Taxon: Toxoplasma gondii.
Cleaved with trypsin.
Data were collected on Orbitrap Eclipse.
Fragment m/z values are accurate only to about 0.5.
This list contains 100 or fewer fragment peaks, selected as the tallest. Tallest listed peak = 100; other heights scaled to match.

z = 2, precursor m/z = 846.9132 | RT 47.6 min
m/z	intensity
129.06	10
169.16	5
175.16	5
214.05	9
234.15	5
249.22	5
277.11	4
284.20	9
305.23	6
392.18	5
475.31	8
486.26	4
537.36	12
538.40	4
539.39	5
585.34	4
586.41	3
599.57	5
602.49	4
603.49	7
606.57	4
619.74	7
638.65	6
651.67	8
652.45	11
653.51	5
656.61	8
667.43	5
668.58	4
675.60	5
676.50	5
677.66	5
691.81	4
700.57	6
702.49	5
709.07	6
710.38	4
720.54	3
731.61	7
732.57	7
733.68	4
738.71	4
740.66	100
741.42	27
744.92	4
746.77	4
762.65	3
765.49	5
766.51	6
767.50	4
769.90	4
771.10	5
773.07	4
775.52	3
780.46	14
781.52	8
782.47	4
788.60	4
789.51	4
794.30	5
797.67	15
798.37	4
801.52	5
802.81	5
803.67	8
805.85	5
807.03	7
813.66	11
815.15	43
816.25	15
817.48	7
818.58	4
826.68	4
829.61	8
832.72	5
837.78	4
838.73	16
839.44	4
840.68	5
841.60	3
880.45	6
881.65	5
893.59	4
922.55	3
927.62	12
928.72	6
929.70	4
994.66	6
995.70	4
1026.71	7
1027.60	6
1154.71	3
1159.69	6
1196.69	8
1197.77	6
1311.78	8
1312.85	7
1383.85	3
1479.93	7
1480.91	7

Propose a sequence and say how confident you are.
VNPADSDTIKDAFGSR, probability 0.99

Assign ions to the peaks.
m/z 175.16: y1
m/z 214.05: b2
m/z 537.36: y5
m/z 538.40: y5 isotope
m/z 652.45: y6
m/z 653.51: y6 isotope
m/z 740.66: y14(2+)
m/z 780.46: y7
m/z 781.52: y7 isotope
m/z 797.67: y15(2+)
m/z 893.59: y8
m/z 994.66: y9
m/z 995.70: y9 isotope
m/z 1196.69: y11
m/z 1197.77: y11 isotope
m/z 1311.78: y12
m/z 1312.85: y12 isotope
m/z 1479.93: y14
m/z 1480.91: y14 isotope

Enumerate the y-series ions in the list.
y1, y5, y6, y7, y8, y9, y11, y12, y14 and y15.